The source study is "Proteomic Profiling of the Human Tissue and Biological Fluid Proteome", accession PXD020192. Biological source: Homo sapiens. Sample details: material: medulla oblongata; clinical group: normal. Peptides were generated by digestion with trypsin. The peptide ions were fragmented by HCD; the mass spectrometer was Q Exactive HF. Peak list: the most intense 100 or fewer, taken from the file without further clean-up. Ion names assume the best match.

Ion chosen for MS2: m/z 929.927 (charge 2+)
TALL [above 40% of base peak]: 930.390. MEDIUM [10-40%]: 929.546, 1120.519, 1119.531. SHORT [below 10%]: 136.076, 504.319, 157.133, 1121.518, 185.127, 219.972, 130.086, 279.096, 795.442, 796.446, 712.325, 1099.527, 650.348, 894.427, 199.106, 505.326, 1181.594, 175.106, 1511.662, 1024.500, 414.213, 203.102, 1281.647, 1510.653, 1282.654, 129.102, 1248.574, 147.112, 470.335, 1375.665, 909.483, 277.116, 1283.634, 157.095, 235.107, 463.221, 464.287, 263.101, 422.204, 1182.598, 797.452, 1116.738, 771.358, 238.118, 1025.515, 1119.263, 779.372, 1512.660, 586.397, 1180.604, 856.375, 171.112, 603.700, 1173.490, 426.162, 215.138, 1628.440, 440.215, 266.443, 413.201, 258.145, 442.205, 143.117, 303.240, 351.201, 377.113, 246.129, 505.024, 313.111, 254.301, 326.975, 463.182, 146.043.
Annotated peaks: 147.112 = y1 | 351.201 = y3 | 464.287 = y4 | 650.348 = y6 | 1119.531 = y10 | 1248.574 = y11 | 1510.653 = y13 | 185.127 = b2 | 463.221 = b4 | 129.102 = y1-H2O | 130.086 = y1-NH3 | 157.133 = a2 | 426.162 = internal YDF | 136.076 = imm(Y) | 1511.662 = y13 isotope | 1512.660 = y13 2nd isotope
Top hit: ALYDFEPENEGELGFK at M+1
Confidence: 70%
Alternatives: ALYDFEPEN[Deamidated]EGELGFK [20%]
From protein: Endophilin-A1 (SH3GL2, Q99962); Position in protein: 297-312; Measured neutral mass: 1857.839 Da (M+1 peak)